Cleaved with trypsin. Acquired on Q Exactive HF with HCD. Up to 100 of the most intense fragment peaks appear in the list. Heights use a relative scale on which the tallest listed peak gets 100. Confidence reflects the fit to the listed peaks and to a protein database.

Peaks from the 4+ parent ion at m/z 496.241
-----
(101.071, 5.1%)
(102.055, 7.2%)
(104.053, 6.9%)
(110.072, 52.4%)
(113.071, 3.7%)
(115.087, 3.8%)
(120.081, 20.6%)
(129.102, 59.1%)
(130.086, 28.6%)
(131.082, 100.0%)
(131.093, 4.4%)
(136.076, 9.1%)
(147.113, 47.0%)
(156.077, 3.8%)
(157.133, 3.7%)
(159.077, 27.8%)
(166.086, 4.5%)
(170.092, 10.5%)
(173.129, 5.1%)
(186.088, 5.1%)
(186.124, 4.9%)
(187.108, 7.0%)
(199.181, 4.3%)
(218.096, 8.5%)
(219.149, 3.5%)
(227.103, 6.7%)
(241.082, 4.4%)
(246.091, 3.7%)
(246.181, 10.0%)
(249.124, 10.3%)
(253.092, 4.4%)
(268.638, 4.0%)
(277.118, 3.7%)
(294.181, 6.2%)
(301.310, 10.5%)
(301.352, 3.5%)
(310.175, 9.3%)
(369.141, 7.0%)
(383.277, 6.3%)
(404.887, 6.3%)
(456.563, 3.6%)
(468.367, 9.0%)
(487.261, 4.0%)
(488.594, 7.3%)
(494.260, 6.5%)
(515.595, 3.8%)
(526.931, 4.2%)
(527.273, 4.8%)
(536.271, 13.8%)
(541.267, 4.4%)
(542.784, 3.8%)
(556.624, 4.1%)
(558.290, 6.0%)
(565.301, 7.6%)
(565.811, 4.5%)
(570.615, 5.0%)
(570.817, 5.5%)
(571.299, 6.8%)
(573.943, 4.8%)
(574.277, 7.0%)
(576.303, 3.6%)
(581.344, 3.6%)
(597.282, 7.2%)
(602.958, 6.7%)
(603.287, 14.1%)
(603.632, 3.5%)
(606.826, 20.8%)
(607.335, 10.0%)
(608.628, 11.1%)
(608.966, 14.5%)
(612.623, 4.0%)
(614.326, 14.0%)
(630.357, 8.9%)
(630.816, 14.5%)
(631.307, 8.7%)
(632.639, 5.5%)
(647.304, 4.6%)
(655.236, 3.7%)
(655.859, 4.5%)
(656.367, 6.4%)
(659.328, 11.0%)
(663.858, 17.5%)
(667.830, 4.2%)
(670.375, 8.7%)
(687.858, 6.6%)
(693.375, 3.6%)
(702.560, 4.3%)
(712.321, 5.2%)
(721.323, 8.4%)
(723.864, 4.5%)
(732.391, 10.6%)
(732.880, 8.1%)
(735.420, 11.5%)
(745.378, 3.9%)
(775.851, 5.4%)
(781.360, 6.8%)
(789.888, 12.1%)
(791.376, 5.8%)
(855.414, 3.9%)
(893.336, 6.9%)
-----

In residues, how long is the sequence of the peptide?
The peptide is 16 residues long.

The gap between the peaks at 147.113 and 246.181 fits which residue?
Measured gap 99.068 versus residue mass 99.068: a match to valine (V).

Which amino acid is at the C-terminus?
Lysine, symbol K.

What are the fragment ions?
147.113 (y1 +K) | 246.181 (y2 +V) | 581.344 (y5 +PTH) | 570.817 (y9²⁺) | 663.858 (y10²⁺ +W) | 732.391 (y11²⁺ +H) | 488.594 (y11³⁺) | 789.888 (y12²⁺ +D) | 526.931 (y12³⁺) | 855.414 (y13²⁺ +M) | 570.615 (y13³⁺) | 608.628 (y14³⁺ +N) | 159.077 (b2 +SA) | 612.623 (b15³⁺) | 129.102 (y1-H2O) | 130.086 (y1-NH3) | 723.864 (y11-NH3²⁺) | 131.082 (a2) | 101.071 (imm Q) | 104.053 (imm M) | 110.072 (imm H) | 120.081 (imm F) | 608.966 (y14³⁺ M+1)

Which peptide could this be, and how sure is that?
SANMDHWQQRFPTHVK (confidence 99%)

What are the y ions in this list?
y1, y2, y5, y9, y10, y11, y12, y13 and y14.

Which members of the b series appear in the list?
b2 and b15.

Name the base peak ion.
m/z 131.082 is a2: the first 2 residues (SA), charge 1+, minus CO.